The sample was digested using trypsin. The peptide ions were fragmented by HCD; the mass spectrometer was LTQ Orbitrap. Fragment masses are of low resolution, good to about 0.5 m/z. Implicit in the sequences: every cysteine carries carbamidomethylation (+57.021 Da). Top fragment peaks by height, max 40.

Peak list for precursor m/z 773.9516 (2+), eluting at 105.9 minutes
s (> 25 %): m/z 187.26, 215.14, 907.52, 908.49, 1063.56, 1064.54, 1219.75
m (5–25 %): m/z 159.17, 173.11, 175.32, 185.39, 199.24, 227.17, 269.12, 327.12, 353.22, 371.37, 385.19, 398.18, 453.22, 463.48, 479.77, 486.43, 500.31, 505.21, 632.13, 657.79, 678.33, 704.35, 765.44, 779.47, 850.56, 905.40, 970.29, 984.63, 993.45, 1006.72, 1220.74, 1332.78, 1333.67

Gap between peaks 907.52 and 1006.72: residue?
It works out to 99.20, which fits valine (V) (residue mass 99.07).

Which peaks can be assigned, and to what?
y1 at 175.32, y7 at 779.47, y8 at 850.56, y9 at 907.52, y10 at 1006.72, y11 at 1063.56, y13 at 1219.75, y14 at 1332.78, b2 at 215.14, b4 at 385.19, y6-H2O at 704.35, a2 at 187.26, y9 M+1 at 908.49, y11 M+1 at 1064.54, y13 M+1 at 1220.74, y14 M+1 at 1333.67

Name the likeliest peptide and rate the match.
1) TIIGVGVGAGAYILSR [firm, 99%]

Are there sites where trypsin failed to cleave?
None.

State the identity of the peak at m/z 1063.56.
That peak, m/z 1063.56, is y11: the last 11 residues (GVGAGAYILSR), charge 1+.

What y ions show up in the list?
y1, y7, y8, y9, y10, y11, y13 and y14.

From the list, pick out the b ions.
b2 and b4.